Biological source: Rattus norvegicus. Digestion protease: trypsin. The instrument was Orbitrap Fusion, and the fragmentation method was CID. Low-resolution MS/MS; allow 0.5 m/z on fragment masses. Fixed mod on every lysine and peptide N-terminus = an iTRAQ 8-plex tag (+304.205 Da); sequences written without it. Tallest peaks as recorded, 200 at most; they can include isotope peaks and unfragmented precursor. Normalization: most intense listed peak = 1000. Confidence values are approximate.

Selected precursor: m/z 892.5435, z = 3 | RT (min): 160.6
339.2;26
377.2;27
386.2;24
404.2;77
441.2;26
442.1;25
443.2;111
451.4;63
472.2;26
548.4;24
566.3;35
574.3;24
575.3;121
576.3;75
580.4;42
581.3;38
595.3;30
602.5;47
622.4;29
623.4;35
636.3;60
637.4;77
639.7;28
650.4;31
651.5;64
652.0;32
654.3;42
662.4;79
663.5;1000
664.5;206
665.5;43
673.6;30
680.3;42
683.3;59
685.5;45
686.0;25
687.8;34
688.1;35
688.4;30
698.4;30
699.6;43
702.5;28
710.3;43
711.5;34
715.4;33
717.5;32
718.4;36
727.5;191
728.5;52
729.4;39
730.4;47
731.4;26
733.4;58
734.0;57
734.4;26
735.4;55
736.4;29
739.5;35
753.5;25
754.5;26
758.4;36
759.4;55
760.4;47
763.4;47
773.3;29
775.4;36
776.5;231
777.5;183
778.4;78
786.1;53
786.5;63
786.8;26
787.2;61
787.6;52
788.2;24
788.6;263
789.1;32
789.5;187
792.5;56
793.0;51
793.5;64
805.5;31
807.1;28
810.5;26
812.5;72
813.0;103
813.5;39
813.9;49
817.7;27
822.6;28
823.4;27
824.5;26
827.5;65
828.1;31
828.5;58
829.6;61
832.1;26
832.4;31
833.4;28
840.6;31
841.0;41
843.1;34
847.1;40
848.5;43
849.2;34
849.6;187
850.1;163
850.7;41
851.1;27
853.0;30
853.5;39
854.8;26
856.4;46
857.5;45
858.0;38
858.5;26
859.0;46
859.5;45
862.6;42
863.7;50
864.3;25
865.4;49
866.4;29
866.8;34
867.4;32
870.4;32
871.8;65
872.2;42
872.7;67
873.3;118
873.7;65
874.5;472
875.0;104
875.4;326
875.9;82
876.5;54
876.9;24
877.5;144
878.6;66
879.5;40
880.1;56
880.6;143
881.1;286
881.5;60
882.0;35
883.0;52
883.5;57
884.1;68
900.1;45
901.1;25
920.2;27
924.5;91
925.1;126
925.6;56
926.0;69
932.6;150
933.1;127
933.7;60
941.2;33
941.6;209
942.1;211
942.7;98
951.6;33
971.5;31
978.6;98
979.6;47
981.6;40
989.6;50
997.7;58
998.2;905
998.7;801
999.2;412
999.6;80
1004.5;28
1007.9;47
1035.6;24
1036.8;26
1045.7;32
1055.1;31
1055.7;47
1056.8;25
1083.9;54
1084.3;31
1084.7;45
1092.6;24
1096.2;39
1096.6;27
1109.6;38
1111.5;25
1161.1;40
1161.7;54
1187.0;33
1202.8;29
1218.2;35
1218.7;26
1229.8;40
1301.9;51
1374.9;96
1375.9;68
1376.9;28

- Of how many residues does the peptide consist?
  20 amino acid residues.

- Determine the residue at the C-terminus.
  K, that is, lysine.

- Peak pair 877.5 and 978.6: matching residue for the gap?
  Gap of 101.1 observed, consistent with residue mass 101.0 for threonine (T).

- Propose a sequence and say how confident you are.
  VVTIAPGLFATPLLTTLPDK, almost certain

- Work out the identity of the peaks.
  [(451.4, "y1"), (663.5, "y3"), (664.5, "y3+i"), (727.5, "b12-18(2+)"), (776.5, "y4"), (788.6, "b5"), (849.6, "b14(2+)"), (877.5, "y5"), (878.6, "y5+i"), (941.6, "b16-18(2+)"), (978.6, "y6"), (979.6, "y6+i"), (998.2, "b17-18(2+)"), (1202.8, "b9"), (1301.9, "y9"), (1374.9, "b11"), (1375.9, "b11+i")]

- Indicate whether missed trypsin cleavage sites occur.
  No missed sites.